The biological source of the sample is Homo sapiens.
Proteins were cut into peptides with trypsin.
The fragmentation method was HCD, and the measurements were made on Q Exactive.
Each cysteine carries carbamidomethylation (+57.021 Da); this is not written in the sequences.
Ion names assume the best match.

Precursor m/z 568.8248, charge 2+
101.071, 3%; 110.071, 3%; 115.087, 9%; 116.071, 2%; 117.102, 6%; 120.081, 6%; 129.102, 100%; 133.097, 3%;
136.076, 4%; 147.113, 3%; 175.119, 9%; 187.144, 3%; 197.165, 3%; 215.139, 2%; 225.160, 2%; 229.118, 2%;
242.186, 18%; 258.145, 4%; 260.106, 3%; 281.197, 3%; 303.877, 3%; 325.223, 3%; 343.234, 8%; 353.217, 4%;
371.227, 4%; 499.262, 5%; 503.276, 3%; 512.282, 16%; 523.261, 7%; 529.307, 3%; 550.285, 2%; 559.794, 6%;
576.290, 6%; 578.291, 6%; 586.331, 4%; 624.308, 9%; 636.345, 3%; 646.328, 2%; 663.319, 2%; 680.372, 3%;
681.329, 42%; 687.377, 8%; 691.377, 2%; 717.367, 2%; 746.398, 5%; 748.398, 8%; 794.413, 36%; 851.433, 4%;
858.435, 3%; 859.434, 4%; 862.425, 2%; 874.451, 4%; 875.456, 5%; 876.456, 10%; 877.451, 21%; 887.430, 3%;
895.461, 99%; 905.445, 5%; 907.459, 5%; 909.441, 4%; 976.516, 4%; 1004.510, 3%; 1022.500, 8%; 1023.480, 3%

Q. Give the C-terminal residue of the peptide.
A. Arginine (R)

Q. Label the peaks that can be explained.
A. 175.119 y1, 523.261 y5, 624.308 y6, 681.329 y7, 794.413 y8, 895.461 y9, 512.282 y10++, 242.186 b2, 343.234 b3, 663.319 y7-H2O, 877.451 y9-H2O, 503.276 y10-H2O++, 225.160 b2-NH3, 325.223 b3-H2O, 187.144 int TL-CO, 215.139 int TL, 120.081 imm F

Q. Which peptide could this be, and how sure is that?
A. IKTLGTGSFGR
Match probability: 99%

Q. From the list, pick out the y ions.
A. y1, y5, y6, y7, y8, y9 and y10.